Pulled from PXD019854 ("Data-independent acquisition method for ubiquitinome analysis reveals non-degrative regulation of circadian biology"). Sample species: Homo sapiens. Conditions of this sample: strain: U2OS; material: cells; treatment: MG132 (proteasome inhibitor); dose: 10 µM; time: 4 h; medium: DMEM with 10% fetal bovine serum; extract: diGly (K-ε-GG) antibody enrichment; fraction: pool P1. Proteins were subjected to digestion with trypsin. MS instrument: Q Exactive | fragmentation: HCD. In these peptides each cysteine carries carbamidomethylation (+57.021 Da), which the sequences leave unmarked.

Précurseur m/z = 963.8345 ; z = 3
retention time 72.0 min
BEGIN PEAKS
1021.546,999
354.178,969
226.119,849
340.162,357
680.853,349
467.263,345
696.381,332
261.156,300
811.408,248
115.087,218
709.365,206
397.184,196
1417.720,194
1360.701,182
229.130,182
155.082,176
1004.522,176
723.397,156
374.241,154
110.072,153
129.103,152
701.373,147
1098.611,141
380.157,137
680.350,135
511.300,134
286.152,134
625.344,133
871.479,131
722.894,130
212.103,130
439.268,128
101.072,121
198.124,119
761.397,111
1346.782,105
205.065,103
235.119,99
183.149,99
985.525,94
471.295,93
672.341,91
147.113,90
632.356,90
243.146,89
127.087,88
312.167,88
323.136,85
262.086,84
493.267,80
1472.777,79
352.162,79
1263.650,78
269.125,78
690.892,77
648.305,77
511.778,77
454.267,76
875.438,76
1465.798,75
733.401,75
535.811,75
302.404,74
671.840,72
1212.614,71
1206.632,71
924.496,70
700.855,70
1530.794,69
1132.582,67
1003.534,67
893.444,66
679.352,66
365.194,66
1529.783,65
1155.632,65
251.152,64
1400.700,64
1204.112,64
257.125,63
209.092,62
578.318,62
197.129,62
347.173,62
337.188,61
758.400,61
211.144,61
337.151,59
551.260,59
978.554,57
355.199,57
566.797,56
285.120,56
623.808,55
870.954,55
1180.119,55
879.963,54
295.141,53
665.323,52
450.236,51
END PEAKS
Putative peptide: PQQLPHGLGGIGM[Oxidation]GLGPGGQPIDANHLNK
Probability: 99%
Runners-up: none
Formula: C125H201N39O38S; Calculated mass: 2888.4715 Da; Matched intensity: 77%; Backbone bonds with an ion: 24 of 28; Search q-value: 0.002; Protein: Heterogeneous nuclear ribonucleoprotein M (HNRNPM, P52272); Position in protein: 294-322; Residues whose order the peaks leave open: P1-Q2, P5-H6, M13-G14
Fragment annotation: 101.072 is Imm-Q; 110.072 is Imm-H; 127.087 is int GP-CO; 129.103 is y1-H2O; 147.113 is y1; 155.082 is int GP; 183.149 is int LP-CO; 198.124 is a2; 205.065 is int GM[Oxidation]; 209.092 is b2-NH3; 211.144 is int LP; 212.103 is int GPG; 226.119 is b2; 229.130 is int QQ-CO; 235.119 is int PH; 243.146 is y2-H2O; 251.152 is int HL; 257.125 is int QQ; 261.156 is y2; 262.086 is int GM[Oxidation]G; 269.125 is int GPGG; 337.151 is b3-NH3; 340.162 is int PGGQ; 354.178 is b3; 365.194 is int NHL; 374.241 is y3; 439.268 is a4; 450.236 is b4-NH3; 467.263 is b4; 493.267 is b10++; 511.300 is y4; 566.797 is y10-NH3++; 578.318 is b12++; 623.808 is y12-NH3++; 625.344 is y5; 671.840 is b14-NH3++; 672.341 is y13-NH3++; 679.352 is y6-NH3; 680.350 is b14++; 680.853 is y13++; 696.381 is y6; 700.855 is y14-NH3++; 701.373 is b6; 709.365 is y14++; 758.400 is b7; 811.408 is y7; 870.954 is b19++; 871.479 is b8; 924.496 is y8; 985.525 is b10; 1003.534 is y9-H2O; 1004.522 is y9-NH3; 1021.546 is y9; 1098.611 is b11; 1132.582 is y10-NH3; 1155.632 is b12; 1206.632 is y11; 1263.650 is y12; 1360.701 is y13; 1400.700 is y14-NH3; 1417.720 is y14; 1465.798 is b16-CH4SO; 1472.777 is b15; 1529.783 is b16; 1530.794 is y15